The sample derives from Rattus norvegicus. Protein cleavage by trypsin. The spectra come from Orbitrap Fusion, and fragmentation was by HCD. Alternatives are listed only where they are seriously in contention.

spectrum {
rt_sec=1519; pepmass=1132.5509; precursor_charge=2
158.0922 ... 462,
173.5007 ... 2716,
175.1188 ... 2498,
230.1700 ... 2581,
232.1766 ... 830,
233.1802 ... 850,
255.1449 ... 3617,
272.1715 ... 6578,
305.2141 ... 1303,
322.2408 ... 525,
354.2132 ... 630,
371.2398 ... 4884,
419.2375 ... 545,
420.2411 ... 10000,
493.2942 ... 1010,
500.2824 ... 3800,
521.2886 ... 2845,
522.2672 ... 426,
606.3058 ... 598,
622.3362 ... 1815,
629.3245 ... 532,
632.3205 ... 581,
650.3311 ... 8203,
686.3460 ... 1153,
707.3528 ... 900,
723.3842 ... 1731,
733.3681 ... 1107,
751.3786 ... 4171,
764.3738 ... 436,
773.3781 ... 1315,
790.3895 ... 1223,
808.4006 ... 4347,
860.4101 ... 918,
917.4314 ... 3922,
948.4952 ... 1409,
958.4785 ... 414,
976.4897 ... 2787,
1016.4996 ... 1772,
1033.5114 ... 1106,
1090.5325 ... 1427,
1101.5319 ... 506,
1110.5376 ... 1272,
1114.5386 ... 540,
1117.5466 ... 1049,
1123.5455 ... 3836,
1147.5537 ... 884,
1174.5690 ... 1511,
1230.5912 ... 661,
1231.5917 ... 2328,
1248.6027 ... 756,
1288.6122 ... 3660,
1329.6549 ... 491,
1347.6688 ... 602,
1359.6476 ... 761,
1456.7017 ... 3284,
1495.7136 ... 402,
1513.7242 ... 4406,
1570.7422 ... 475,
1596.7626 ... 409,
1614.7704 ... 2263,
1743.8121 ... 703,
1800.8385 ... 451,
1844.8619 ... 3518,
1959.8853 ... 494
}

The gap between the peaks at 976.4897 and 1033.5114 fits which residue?
It works out to 57.0217, which fits glycine (G) (residue mass 57.0215).

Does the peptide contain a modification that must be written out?
Yes. Modification entry: a TMTpro tag on the N-terminus.

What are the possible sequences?
#1 [TMTpro]-DTETGPAGGGTVGSSGEEVPR 99%

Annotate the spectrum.
420.2411 (b1) | 650.3311 (b3) | 272.1715 (y2) | 371.2398 (y3) | 1513.7242 (y17) | 808.4006 (b5) | 751.3786 (b4) | 917.4314 (y9) | 1123.5455 (parent-H2O^2) | 500.2824 (y4) | 1288.6122 (y14) | 255.1449 (y2-NH3) | 1844.8619 (y20) | 1456.7017 (y16) | 521.2886 (b2) | 976.4897 (b7) | 175.1188 (y1) | 1231.5917 (y13) | 1614.7704 (y18) | 622.3362 (a3) | 1016.4996 (y10) | 723.3842 (a4) | 1174.5690 (y12) | 1090.5325 (b9) | 948.4952 (a7) | 773.3781 (y7) | 305.2141 (tag ion) | 790.3895 (b5-H2O) | 686.3460 (y6) | 733.3681 (b4-H2O) | 1033.5114 (b8) | 1117.5466 (y11) | 493.2942 (a2) | 860.4101 (y8) | 1147.5537 (b10) | 1359.6476 (y15) | 1248.6027 (b11) | 1743.8121 (y19) | 1230.5912 (b11-H2O) | 354.2132 (y3-NH3) | 1347.6688 (b12) | 632.3205 (b3-H2O) | 629.3245 (y5) | 1329.6549 (b12-H2O) | 158.0922 (y1-NH3) | 958.4785 (b7-H2O) | 1596.7626 (y18-H2O) | 1495.7136 (y17-H2O)

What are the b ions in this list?
b1, b2, b3, b4, b5, b7, b8, b9, b10, b11 and b12.